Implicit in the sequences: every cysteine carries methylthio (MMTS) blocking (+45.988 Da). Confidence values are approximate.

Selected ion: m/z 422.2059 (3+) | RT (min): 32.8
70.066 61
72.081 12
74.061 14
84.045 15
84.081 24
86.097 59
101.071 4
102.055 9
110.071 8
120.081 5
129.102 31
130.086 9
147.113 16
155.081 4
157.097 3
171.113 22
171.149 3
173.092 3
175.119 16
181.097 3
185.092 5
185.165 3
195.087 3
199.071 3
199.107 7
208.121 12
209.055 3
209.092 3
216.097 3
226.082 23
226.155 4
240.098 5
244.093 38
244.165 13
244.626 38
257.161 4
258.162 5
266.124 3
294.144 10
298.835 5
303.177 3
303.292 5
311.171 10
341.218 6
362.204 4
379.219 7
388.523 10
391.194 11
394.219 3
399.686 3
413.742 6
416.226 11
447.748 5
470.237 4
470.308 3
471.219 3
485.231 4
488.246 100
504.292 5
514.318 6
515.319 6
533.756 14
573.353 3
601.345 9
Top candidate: TPPSFKEESDK
Match confidence: likely
Fragment ions:
70.066 61 Imm-P
72.081 12 unassigned
74.061 14 y1 2+
84.045 15 Imm-E-H2O
84.081 24 Imm-K-NH3
86.097 59 unassigned
101.071 4 unassigned
102.055 9 Imm-E
110.071 8 unassigned
120.081 5 Imm-F
129.102 31 y1-H2O
130.086 9 y1-NH3
147.113 16 y1
155.081 4 unassigned
157.097 3 unassigned
171.113 22 a2
171.149 3 unassigned
173.092 3 unassigned
175.119 16 unassigned
181.097 3 b2-H2O
185.092 5 unassigned
185.165 3 unassigned
195.087 3 unassigned
199.071 3 unassigned
199.107 7 b2
208.121 12 unassigned
209.055 3 unassigned
209.092 3 unassigned
216.097 3 unassigned
226.082 23 unassigned
226.155 4 unassigned
240.098 5 unassigned
244.093 38 unassigned
244.165 13 unassigned
244.626 38 unassigned
257.161 4 unassigned
258.162 5 unassigned
266.124 3 unassigned
294.144 10 unassigned
298.835 5 unassigned
303.177 3 unassigned
303.292 5 unassigned
311.171 10 unassigned
341.218 6 unassigned
362.204 4 unassigned
379.219 7 unassigned
388.523 10 y10 3+
391.194 11 unassigned
394.219 3 unassigned
399.686 3 unassigned
413.742 6 unassigned
416.226 11 unassigned
447.748 5 unassigned
470.237 4 unassigned
470.308 3 unassigned
471.219 3 unassigned
485.231 4 y8 2+
488.246 100 unassigned
504.292 5 unassigned
514.318 6 unassigned
515.319 6 unassigned
533.756 14 y9 2+
573.353 3 unassigned
601.345 9 unassigned

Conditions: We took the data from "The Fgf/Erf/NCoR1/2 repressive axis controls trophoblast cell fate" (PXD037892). The sample was obtained from Mus musculus. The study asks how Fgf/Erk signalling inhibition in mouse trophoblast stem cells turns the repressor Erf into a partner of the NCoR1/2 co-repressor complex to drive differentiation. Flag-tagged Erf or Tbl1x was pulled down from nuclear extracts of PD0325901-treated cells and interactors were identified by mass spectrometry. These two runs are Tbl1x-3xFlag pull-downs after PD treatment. Recorded for this sample: strain: TSGFP trophoblast stem cell line; material: trophoblast stem cells; genotype: Tbl1x-3xFlag overexpression; treatment: PD0325901; dose: 3 µM; extract: anti-FLAG co-immunoprecipitation of nuclear extract, on-bead digest; method: Q Exactive HF. For digestion, trypsin was used. Fragmented using HCD.